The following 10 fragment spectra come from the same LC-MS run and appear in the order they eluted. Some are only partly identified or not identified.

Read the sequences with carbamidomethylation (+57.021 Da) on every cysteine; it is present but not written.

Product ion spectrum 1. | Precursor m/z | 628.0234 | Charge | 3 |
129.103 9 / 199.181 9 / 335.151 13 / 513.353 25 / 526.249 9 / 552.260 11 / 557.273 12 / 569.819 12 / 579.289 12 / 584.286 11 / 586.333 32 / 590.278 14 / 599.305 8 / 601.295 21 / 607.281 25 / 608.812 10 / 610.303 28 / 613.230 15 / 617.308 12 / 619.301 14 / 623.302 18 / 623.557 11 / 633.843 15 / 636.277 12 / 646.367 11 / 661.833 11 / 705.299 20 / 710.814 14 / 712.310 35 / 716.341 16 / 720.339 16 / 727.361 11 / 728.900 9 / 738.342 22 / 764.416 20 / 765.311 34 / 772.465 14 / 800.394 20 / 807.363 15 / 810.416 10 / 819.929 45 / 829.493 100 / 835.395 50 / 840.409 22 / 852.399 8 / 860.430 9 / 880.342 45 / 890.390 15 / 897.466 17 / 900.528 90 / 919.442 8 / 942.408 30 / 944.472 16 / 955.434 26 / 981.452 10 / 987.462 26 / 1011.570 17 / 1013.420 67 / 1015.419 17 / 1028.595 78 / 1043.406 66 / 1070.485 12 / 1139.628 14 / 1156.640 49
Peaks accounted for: y4 (513.353); y7 +SAT (772.465); y8 +G (829.493); y9 +A (900.528); y10 +Q (1028.595); y11 +Q (1156.640); y14^2+ +TAQ (728.900); y15^2+ +A (764.416); y10-NH3 (1011.570); y11-NH3 (1139.628); y11-H2O^2+ (569.819); y12-H2O^2+ (633.843); y16-NH3^2+ (819.929); a2 (199.181)
Putative peptide: ILQATAQQQAGSATPLKR (confidence 90%)
Modified residues: none
Calculated mass: 1881.0432 Da
Share of listed intensity explained: 34%
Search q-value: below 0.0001
Organism: Toxoplasma gondii
Residues whose order the peaks leave open: I1-Q3, T5-Q7, S12-T14, P15-R18

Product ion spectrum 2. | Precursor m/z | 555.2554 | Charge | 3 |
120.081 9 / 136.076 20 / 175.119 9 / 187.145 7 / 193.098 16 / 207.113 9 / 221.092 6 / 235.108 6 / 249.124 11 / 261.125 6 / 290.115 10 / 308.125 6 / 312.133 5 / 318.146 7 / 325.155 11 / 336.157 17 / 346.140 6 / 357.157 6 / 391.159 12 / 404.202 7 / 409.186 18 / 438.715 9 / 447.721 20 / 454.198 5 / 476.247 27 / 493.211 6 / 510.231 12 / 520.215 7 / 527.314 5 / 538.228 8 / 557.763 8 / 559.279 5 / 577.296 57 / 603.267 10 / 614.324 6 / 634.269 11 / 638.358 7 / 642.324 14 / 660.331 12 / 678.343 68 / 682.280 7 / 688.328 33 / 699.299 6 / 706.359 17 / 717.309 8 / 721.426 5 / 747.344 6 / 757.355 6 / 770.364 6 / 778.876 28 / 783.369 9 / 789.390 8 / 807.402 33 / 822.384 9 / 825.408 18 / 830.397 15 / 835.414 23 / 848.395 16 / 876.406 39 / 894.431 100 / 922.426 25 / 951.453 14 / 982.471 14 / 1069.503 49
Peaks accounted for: y1 +R (175.119); y5 (706.359); y6 +E (835.414); y7 +F (982.471); y8 +S (1069.503); b6 (682.280); immonium F (120.081)
Putative peptide: VDDQHSFEQFQQR (confidence 90%)
Modified residues: none
Calculated mass: 1662.7386 Da
Share of listed intensity explained: 13%
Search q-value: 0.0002
Organism: Toxoplasma gondii
Residues whose order the peaks leave open: V1-H5, Q9-Q12

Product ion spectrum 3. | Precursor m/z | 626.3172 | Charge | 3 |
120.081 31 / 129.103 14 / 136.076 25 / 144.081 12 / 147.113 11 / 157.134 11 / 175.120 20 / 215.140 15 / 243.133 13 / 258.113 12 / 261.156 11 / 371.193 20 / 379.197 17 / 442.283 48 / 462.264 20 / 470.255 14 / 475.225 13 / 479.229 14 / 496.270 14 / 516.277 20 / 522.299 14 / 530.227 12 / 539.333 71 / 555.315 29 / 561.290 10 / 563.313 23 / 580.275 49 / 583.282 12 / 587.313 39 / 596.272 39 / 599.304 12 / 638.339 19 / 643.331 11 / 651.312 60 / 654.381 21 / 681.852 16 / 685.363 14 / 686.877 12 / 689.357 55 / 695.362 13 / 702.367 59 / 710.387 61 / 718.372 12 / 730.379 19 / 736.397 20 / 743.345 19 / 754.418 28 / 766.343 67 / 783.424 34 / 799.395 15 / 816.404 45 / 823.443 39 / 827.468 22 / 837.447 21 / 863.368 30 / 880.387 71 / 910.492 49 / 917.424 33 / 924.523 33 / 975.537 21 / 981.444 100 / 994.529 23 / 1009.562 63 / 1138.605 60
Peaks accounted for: y1 +K (147.113); y2 +N (261.156); y4 +M[Oxidation]A (479.229); y5 +T (580.275); y6 +A (651.312); y7 +D (766.343); y8 +N (880.387); y9 +T (981.444); y13^2+ (718.372); b5 (555.315); b6 +V (654.381); b7 +E (783.424); y1-H2O (129.103); y5-CH4SO (516.277); y6-CH4SO (587.313); y8-NH3 (863.368); a2 (157.134); LQE internal (371.193)
Putative peptide: ALQELVEITNDATM[Oxidation]ANK (confidence 99%)
Modified residues: oxidation on M14
Calculated mass: 1875.9248 Da
Share of listed intensity explained: 33%
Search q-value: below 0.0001
Residues whose order the peaks leave open: A1-E4, M14-A15

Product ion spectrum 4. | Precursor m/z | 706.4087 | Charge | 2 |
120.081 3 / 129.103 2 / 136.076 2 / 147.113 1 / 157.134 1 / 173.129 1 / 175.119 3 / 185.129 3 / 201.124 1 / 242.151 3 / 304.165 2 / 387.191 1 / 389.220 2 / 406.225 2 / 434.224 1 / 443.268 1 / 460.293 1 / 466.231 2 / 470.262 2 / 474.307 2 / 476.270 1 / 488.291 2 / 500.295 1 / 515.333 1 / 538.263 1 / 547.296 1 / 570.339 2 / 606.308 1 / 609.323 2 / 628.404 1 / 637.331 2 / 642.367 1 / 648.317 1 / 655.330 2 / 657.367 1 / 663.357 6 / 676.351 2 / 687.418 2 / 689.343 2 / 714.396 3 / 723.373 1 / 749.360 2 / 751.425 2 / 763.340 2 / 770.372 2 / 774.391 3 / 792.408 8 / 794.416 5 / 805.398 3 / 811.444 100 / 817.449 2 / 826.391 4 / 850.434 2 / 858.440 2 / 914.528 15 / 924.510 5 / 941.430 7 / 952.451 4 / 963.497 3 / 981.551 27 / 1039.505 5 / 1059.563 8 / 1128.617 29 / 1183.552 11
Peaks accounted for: y1 +R (175.119); y5 (570.339); y6 +S (657.367); y7 +G (714.396); y8 +P (811.444); y8^2+ (406.225); y10 +GL (981.551); y11 +F (1128.617); b2 +AL (185.129); b5 +VFG (488.291); y8-NH3 (794.416); a2 (157.134); a5 (460.293); VFG internal (304.165); PGSPQA internal (538.263); immonium F (120.081)
Putative peptide: ALVFGLPGSPQAVR (confidence 99%)
Modified residues: none
Calculated mass: 1410.7983 Da
Share of listed intensity explained: 57%
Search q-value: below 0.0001
Organism: Toxoplasma gondii
Residues whose order the peaks leave open: A1-L2, P10-V13

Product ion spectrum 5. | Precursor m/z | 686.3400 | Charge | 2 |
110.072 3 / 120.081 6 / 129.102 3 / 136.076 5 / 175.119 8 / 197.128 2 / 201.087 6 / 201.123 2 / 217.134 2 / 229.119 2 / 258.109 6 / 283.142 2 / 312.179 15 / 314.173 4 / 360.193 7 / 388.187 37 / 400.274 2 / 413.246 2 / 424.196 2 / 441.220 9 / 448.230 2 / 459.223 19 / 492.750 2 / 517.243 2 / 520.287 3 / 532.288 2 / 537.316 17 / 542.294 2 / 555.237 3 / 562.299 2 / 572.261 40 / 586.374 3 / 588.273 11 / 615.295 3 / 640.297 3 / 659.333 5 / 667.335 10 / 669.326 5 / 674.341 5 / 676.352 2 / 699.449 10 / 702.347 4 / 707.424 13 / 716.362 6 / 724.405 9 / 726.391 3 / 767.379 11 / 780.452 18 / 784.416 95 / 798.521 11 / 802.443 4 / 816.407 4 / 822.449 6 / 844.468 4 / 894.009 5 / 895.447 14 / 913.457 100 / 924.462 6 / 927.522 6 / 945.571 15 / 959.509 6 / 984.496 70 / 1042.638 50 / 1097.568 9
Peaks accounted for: y1 +R (175.119); y2 +H (312.179); y3 +E (441.220); y4 +M (572.261); y6 +VL (784.416); y7 +E (913.457); y8 +A (984.496); y8^2+ (492.750); y9 +L (1097.568); b3 +[Gln->pyro-Glu]-QYL (388.187); b4 +A (459.223); b5 +E (588.273); y3-NH3 (424.196); y4-NH3 (555.237); y5-H2O (667.335); y6-NH3 (767.379); y7-H2O (895.447); y7-H2O^2+ (448.230); b6-H2O (669.326); a3 (360.193); AE internal (201.087); EV-CO internal (201.123); EV internal (229.119); LAE internal (314.173); immonium H (110.072); immonium Y (136.076)
Putative peptide: [Gln->pyro-Glu]-QYLAEVLMEHR (confidence 99%)
Modified residues: cyclisation to pyroglutamate on the N-terminus
Calculated mass: 1370.6653 Da
Share of listed intensity explained: 66%
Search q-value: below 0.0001
Organism: Toxoplasma gondii
Residues whose order the peaks leave open: Q1-Y2, V6-L7

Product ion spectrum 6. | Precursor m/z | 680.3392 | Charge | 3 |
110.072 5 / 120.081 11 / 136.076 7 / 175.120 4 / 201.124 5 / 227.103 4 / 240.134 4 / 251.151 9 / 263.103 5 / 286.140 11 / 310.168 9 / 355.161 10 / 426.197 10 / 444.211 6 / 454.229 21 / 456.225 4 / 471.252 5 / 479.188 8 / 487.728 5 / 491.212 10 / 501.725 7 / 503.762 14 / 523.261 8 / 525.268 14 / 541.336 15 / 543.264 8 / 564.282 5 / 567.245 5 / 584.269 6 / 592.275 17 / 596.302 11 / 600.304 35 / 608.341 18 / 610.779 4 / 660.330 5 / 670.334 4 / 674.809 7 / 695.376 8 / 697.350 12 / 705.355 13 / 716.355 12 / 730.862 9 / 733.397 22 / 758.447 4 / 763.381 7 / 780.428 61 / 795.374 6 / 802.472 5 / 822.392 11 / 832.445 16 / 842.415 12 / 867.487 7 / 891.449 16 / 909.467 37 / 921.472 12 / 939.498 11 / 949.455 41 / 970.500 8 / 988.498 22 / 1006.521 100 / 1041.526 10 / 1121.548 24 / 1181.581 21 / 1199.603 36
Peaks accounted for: y5 (608.341); y7 +TA (780.428); y8 +E (909.467); y9 +P (1006.521); y9^2+ (503.762); y10 +D (1121.548); b3 +ADV (286.140); b5 +AS (444.211); y8-H2O (891.449); b5-H2O (426.197); b6-H2O (525.268); FDLD internal (491.212); PETAAN internal (584.269); immonium F (120.081); immonium Y (136.076)
Putative peptide: ADVASVFDLDPETAANLYK (confidence 90%)
Modified residues: none
Calculated mass: 2037.9895 Da
Share of listed intensity explained: 39%
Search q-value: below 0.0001
Organism: Toxoplasma gondii
Residues whose order the peaks leave open: A1-V3, A4-S5, V6-L9, T13-A14, A15-K19

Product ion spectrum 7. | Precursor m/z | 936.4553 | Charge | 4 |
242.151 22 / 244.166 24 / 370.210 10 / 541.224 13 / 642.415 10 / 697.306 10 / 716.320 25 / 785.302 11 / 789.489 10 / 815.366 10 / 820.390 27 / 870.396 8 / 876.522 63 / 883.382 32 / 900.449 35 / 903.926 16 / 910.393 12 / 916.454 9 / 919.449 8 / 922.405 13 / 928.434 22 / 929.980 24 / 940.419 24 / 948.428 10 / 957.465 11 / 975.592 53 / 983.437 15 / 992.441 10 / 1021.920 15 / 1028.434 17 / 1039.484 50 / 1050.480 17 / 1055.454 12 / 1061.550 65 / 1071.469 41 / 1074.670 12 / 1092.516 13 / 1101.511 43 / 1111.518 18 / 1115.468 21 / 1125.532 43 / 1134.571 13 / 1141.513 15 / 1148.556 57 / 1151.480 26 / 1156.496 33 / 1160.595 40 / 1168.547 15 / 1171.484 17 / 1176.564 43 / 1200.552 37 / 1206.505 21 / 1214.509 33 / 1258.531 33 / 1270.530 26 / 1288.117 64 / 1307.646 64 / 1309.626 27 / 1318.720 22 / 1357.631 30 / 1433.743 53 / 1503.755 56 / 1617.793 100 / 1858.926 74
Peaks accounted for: y2 +PK (244.166); y6 (642.415); y7 +F (789.489); y8 +S (876.522); y9 +V (975.592); y10 +V (1074.670); y12 +ED (1318.720); y13 +D (1433.743); y18 (1858.926); y18^2+ (929.980); y31^3+ (1039.484); y33^3+ +SV (1101.511); b2 +LQ (242.151); b3 +Q (370.210); b9-NH3 (928.434); b14-NH3^2+ (697.306); PAADAD internal (541.224)
Putative peptide: LQQASVSCASHPSGDSSGKPAADADEDVVSFLTALPK (confidence 90%)
Modified residues: only the fixed ones
Calculated mass: 3741.7792 Da
Share of listed intensity explained: 28%
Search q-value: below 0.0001
Organism: Toxoplasma gondii
Residues whose order the peaks leave open: L1-Q2, S5-V6, S7-K19, P20-A24, E26-D27, L32-L35, P36-K37

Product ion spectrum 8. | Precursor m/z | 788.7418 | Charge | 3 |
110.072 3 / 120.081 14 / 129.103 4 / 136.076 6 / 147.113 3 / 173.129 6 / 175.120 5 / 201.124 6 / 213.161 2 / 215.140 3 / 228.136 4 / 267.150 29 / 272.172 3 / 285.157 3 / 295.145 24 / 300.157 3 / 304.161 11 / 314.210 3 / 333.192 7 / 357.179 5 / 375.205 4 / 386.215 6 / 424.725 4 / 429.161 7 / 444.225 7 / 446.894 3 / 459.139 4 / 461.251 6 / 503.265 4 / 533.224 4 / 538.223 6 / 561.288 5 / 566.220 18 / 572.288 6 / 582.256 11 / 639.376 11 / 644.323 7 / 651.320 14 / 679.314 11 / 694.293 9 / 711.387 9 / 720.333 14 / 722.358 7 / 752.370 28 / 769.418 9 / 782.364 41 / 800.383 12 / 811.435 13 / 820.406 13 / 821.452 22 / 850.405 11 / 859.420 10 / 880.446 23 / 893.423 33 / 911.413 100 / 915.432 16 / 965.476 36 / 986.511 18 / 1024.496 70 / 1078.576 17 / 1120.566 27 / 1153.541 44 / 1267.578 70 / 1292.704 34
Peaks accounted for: y1 +K (147.113); y2 +W (333.192); y3 +Q (461.251); y5 +YQ (752.370); y7 +NV (965.476); y8 +L (1078.576); y10 +TL (1292.704); b2 +FF (295.145); y1-H2O (129.103); y3-NH3 (444.225); y4-NH3 (572.288); a2 (267.150); PESD internal (429.161); PESDH internal (566.220); immonium H (110.072); immonium F (120.081); immonium Y (136.076)
Putative peptide: FFVPESDHLTLLNVYQQWK (confidence 90%)
Modified residues: none
Calculated mass: 2363.1950 Da
Share of listed intensity explained: 26%
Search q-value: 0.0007
Organism: Toxoplasma gondii
Residues whose order the peaks leave open: V3-L9, T10-L11, N13-V14, Y15-Q16

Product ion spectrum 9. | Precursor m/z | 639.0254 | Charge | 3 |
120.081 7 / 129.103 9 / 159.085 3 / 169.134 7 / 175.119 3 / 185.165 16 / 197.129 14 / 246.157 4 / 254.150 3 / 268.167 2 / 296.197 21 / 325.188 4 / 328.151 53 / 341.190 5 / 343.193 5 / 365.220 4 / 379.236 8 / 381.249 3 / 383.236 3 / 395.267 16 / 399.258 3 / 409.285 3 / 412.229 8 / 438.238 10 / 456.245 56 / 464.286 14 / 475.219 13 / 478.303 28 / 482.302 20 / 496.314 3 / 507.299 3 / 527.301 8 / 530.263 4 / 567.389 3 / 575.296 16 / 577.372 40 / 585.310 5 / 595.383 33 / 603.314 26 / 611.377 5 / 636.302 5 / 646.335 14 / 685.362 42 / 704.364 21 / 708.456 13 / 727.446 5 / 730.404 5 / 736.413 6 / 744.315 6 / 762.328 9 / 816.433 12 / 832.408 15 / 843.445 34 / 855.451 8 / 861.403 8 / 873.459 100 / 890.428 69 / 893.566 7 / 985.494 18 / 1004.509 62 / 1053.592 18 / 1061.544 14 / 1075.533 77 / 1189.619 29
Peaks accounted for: y3 +GHK (341.190); y4 +A (412.229); y5 +Y (575.296); y6 +A (646.335); y8 +GL (816.433); y9 +G (873.459); y10 +M (1004.509); y11 +A (1075.533); y15^2+ (730.404); b4 (343.193); b8 (727.446); y1-H2O (129.103); b4-H2O (325.188)
Putative peptide: IGATIASLLAMGGLAYAGHK (confidence 99%)
Modified residues: none
Calculated mass: 1914.0397 Da
Share of listed intensity explained: 30%
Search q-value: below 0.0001
Residues whose order the peaks leave open: I1-T4, A6-L8, G13-L14, G18-K20

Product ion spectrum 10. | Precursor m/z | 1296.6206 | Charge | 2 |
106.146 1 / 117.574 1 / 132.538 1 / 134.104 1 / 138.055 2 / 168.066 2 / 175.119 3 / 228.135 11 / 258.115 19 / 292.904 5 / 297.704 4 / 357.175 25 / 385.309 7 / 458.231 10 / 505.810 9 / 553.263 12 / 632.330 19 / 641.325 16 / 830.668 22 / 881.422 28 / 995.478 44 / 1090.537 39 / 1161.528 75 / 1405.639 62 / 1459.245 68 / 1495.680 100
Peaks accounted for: y5 (632.330); y9 (1090.537); b2 +VQ (228.135); b3 +E (357.175); b6 +VNA (641.325); y12-H2O (1405.639); b5-NH3 (553.263)
Putative peptide: VQEVNAGAETVADFAEETVENLEK (confidence 60%); alternatively another sequence or form (confidence 40%)

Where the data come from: Organisms in this study: Homo sapiens and Toxoplasma gondii RH. Recorded for this sample: strain: RH AP2XII-1 mAID / AP2XI-2 mAID; material: infected human foreskin fibroblast cells; genotype: AP2XII-1 and AP2XI-2 conditional double knockdown (auxin-inducible degron); treatment: indole-3-acetic acid (AP2 depletion); time: 48 h; medium: DMEM with 10% fetal bovine serum. The protease used was trypsin. Instrument | Q Exactive HF.